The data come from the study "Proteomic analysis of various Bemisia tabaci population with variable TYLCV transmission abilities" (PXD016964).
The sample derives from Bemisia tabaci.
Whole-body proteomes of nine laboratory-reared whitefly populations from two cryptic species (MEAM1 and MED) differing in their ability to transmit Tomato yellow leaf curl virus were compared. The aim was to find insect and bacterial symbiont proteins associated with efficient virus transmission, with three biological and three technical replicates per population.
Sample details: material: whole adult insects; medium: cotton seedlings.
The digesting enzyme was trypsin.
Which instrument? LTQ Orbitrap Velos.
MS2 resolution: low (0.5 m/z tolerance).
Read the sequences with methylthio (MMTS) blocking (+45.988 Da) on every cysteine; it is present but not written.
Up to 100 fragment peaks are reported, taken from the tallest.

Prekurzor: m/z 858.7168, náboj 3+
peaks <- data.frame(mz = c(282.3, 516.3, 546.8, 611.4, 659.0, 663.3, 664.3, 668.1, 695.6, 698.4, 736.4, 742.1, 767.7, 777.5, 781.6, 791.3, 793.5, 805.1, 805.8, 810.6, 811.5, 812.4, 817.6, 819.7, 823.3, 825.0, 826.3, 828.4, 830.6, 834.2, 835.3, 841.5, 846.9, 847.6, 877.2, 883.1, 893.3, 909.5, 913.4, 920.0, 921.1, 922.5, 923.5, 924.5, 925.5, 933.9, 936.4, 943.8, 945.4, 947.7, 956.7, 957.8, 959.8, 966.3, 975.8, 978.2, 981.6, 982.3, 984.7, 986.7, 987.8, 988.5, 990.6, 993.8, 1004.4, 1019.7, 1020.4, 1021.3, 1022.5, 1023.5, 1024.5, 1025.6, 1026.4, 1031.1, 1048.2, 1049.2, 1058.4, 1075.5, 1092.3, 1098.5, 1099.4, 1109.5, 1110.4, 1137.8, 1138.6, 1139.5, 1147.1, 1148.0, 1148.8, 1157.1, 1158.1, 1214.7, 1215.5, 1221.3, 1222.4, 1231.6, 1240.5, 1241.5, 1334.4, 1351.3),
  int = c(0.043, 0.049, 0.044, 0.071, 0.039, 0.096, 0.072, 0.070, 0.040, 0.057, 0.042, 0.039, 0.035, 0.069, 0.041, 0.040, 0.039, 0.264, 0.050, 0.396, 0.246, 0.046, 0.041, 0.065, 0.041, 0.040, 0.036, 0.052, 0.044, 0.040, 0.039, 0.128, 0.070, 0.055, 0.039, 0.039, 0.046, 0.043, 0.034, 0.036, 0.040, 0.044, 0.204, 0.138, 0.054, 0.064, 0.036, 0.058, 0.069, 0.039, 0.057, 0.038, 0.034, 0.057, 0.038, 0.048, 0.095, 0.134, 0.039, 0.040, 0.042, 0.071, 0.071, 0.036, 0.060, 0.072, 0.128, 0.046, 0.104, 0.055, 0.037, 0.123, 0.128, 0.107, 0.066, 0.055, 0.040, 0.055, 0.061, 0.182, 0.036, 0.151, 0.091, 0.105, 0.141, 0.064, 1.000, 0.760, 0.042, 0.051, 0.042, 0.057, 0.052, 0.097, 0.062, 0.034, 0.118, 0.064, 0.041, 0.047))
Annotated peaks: 516.3 y4, 663.3 y5, 810.6 y6 or y21(3+), 923.5 y7, 924.5 y7+i, 1022.5 y8, 1023.5 y8+i, 1092.3 b11, 1098.5 y19(2+) or b20(2+), 1109.5 y9, 1110.4 y9+i, 1147.1 y20(2+), 1221.3 b12, 1222.4 b12+i, 1240.5 y10, 1241.5 y10+i, 1334.4 b13
Ranking:
1. SGHPTSCSSMAEIMSVLFFHTMK: 99%
PTMs: only the fixed ones
Backbone bonds with an ion: 9 of 22
Protein match: transketolase (BEMITA_LOCUS270, A0A9N9ZYM0)
Taxon: Bemisia tabaci
Precursor neutral mass: 2573.129 Da
Order taken from the database: S1-H3, P4-A11, L17-F18, H20-K23